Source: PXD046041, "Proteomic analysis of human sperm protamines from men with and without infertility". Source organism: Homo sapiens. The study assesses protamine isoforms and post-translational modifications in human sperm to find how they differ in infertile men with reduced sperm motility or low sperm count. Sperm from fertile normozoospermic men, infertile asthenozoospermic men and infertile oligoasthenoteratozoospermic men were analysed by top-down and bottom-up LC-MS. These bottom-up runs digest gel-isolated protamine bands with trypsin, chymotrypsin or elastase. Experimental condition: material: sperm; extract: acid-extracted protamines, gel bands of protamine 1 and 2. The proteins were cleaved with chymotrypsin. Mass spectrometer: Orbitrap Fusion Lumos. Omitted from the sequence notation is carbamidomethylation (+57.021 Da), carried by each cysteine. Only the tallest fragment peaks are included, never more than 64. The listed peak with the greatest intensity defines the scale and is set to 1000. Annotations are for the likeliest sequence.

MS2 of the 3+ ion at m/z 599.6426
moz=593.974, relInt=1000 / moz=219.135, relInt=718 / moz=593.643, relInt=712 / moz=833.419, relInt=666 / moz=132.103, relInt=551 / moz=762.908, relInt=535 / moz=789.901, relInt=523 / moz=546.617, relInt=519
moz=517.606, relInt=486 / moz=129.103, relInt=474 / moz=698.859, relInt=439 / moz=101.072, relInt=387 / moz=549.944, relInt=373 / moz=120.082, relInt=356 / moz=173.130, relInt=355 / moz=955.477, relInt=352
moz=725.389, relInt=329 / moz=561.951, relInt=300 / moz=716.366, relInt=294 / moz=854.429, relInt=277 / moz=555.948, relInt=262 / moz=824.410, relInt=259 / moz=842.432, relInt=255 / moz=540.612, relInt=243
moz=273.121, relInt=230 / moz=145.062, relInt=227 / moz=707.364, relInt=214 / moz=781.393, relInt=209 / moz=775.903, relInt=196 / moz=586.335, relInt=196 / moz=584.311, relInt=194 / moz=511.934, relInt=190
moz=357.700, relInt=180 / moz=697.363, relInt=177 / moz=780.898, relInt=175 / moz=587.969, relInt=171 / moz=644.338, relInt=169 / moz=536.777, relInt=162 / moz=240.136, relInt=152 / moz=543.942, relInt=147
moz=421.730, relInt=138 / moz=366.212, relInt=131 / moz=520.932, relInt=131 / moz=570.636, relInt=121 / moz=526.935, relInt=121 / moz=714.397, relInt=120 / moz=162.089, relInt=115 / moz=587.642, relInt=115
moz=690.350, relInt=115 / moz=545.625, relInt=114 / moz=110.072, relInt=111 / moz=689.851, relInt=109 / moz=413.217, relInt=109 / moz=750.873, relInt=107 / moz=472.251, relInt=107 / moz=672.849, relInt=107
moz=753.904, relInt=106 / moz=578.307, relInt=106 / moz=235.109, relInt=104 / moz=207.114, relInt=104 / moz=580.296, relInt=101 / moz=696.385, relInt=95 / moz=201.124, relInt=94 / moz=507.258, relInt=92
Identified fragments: 101.072: imm. Q, 120.082: imm. F, 132.103: y1, 145.062: b2, 201.124: y2-H2O, 207.114: int(SF-CO), 219.135: y2, 235.109: int(SF), 273.121: b3, 357.700: b7(2+), 413.217: b8-NH3(2+), 421.730: b8(2+), 472.251: b9(2+), 536.777: b10(2+), 570.636: y16(3+), 580.296: b11(2+), 586.335: b6, 593.643: p-H2O(3+), 593.974: p-NH3(3+), 644.338: b12(2+), 672.849: b13(2+), 689.851: y13-H2O(2+), 690.350: y13-NH3(2+), 696.385: b7-H2O, 697.363: b7-NH3, 698.859: y13(2+), 714.397: b7, 716.366: b14(2+), 725.389: y7, 753.904: y14-H2O(2+), 762.908: y14(2+), 780.898: b15-H2O(2+), 781.393: b15-NH3(2+), 789.901: b15(2+), 833.419: b16(2+), 854.429: y8, 955.477: y9
What it could be:
1. SGQKGKQQTESKGSFSI (0.99)
Monoisotopic mass: 1795.9064 Da | Intensity explained: 64% | Backbone bonds with an ion: 15 of 16 | Source protein: Semenogelin-1 (SEMG1, P04279) | Location: 49-65 | Specificity: one end was not made by the enzyme | Residues whose order the peaks leave open: G5-K6